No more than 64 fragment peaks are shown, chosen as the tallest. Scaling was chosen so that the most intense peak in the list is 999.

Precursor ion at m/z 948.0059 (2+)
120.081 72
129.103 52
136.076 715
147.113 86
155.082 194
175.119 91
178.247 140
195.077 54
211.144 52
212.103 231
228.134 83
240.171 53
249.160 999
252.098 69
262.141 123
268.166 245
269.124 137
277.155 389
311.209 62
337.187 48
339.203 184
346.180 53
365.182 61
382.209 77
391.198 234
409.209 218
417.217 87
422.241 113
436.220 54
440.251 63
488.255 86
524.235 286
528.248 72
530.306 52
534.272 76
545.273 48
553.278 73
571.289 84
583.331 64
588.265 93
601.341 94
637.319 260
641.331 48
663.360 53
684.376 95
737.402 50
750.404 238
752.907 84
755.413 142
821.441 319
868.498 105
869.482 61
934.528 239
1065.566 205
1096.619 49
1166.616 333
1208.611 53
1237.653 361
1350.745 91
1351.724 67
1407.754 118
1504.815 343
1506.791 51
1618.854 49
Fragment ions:
147.11 → y1+
262.14 → y2+
409.21 → y3+
524.24 → y4+
637.32 → y5+
750.40 → y6+
821.44 → y7+
934.53 → y8+
1065.57 → y9+
1166.62 → y10+
1237.65 → y11+
1350.75 → y12+
1407.75 → y13+
1504.82 → y14+
752.91 → y14++
1618.85 → y15+
277.16 → b2+
391.20 → b3+
488.26 → b4+
545.27 → b5+
129.10 → y1-H2O+
528.25 → b5-NH3+
641.33 → b6-NH3+
249.16 → a2+
155.08 → int. PG
212.10 → int. NP
228.13 → int. IN
268.17 → int. PGL
269.12 → int. NPG
339.20 → int. PGLA
346.18 → int. TML
382.21 → int. INPG
417.22 → int. LATM
440.25 → int. PGLAT
571.29 → int. PGLATM
120.08 → Imm-F
136.08 → Imm-Y
Putative peptide: YINPGLATMLALLDFDK
P(correct): 99%
Lower-ranked matches: none found
Mods: none
Molecular formula: C88H139N19O25S
Error: +3.3 ppm
Intensity explained: 79%
Bond coverage: 15 of 16
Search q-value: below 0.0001
Protein match: Aminotransferase (Moth_1785, Q2RHK3)
Residues: 27-43
Organism: Moorella thermoacetica
Precursor neutral mass: 1893.997 Da

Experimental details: Taxon: Moorella thermoacetica ATCC 39073. Experimental condition: strain: ATCC 39073. The protein sample was treated with trypsin for digestion. Setup: Orbitrap Fusion Lumos, HCD.